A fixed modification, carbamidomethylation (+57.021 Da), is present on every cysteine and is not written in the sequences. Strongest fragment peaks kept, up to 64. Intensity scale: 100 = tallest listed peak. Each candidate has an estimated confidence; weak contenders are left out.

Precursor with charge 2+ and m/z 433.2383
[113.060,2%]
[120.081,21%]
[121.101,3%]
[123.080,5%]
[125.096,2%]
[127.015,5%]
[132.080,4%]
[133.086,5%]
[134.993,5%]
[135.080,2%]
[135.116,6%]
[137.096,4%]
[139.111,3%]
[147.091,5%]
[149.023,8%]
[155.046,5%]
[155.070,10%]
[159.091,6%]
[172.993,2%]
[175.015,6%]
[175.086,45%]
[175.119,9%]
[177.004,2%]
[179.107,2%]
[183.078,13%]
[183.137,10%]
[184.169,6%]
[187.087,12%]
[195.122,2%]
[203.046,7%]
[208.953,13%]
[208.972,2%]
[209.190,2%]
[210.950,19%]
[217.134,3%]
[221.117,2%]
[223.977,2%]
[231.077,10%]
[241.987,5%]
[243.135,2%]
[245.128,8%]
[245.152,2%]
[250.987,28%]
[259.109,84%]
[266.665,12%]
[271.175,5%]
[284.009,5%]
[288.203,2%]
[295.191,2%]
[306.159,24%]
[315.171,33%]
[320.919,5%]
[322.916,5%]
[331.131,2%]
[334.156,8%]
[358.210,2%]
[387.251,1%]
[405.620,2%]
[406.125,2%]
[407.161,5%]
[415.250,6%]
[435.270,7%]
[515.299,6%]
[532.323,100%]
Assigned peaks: 175.119 is y1 +R, 288.203 is y2 +L, 435.270 is y3 +F, 532.323 is y4 +P, 266.665 is y4^2, 334.156 is b2 +FW, 271.175 is y2-17, 515.299 is y4-17, 306.159 is a2, 358.210 is PFL internal, 120.081 is Imm-F, 159.091 is Imm-W
Putative peptide: FWPFLR [high]
Mods: none
Formula: C46H60N10O7
Calculated mass: 864.4646 Da
Share of listed intensity explained: 32%
Bonds covered: 4 of 5
Protein match: Polyamine deacetylase HDAC10 (HDAC10, Q969S8)

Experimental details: The specimen is from Homo sapiens. Protein cleavage by trypsin. Precursors were fragmented using HCD.